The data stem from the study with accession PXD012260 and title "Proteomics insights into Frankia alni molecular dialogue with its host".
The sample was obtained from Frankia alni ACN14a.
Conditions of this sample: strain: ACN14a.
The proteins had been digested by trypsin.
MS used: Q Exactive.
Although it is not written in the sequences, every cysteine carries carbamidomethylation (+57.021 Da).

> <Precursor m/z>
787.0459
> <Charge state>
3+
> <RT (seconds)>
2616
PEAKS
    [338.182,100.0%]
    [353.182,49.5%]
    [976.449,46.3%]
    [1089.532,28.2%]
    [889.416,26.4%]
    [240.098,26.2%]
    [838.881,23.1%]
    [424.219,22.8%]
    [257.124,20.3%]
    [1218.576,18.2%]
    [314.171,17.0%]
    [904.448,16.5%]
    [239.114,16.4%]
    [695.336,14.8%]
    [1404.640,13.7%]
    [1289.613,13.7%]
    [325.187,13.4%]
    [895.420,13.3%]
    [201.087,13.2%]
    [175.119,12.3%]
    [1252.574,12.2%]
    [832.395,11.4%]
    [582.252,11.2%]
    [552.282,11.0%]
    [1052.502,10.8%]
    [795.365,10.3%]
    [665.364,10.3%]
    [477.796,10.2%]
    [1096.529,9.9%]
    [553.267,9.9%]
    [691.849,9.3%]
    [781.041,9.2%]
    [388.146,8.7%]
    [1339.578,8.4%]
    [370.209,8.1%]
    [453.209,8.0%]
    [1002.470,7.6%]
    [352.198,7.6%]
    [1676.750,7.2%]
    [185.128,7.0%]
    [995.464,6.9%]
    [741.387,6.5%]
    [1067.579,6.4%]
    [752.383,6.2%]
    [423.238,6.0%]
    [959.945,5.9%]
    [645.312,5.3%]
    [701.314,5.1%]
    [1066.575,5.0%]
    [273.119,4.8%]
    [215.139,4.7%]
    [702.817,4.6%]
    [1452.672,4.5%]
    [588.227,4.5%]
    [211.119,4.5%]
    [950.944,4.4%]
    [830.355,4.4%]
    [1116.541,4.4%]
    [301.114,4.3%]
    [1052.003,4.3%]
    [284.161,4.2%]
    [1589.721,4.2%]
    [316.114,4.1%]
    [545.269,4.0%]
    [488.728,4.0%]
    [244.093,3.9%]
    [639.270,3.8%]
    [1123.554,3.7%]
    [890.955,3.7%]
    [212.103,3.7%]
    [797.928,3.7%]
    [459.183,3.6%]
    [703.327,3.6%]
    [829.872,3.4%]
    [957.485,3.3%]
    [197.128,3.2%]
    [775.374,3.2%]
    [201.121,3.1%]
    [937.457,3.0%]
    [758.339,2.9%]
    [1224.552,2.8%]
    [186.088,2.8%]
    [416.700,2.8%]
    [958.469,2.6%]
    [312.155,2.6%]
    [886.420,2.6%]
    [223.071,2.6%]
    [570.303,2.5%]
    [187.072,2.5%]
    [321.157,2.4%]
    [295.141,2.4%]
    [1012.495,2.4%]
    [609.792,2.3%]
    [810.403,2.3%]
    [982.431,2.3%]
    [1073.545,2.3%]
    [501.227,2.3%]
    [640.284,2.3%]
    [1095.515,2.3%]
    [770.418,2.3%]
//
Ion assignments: 175.119: y1, 338.182: y2, 453.209: y3, 582.252: y4, 695.336: y5, 832.395: y6, 416.700: y6 2+, 889.416: y7, 976.449: y8, 488.728: y8 2+, 1089.532: y9, 545.269: y9 2+, 1218.576: y10, 609.792: y10 2+, 1289.613: y11, 645.312: y11 2+, 1404.640: y12, 702.817: y12 2+, 1589.721: y14, 795.365: y14 2+, 1676.750: y15, 838.881: y15 2+, 895.420: y16 2+, 959.945: y17 2+, 995.464: y18 2+, 1052.003: y19 2+, 257.124: b2, 370.209: b3, 321.157: y2-NH3, 758.339: y13-NH3 2+, 829.872: y15-H2O 2+, 886.420: y16-H2O 2+, 950.944: y17-H2O 2+, 239.114: b2-H2O, 240.098: b2-NH3, 352.198: b3-H2O, 353.182: b3-NH3, 423.238: b4-H2O, 424.219: b4-NH3, 552.282: b5-H2O, 553.267: b5-NH3, 665.364: b6-H2O, 810.403: b8-NH3, 1052.502: b10-H2O, 1252.574: b12-H2O, 1002.470: b19-H2O 2+, 781.041: precursor-H2O 3+, 185.128: int LA, 186.088: int GQ, 187.072: int DA, 201.087: int AE, 201.121: int IS, 244.093: int QD, 273.119: int SGQ, 301.114: int GQD, 314.171: int LAE, 316.114: int DAE, 388.146: int SGQD
First choice: QQLAEISGQDAELSGHLEDYR (0.99)
Modifications: none; Error: +3.0 ppm; Explained intensity: 78%; Backbone bonds with an ion: 18 of 20; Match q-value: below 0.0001; Protein match: Nucleotide-binding protein (FRAAL6506, Q0RBQ5); Position in protein: 202-222; Species: Frankia alni; Precursor neutral mass: 2358.116 Da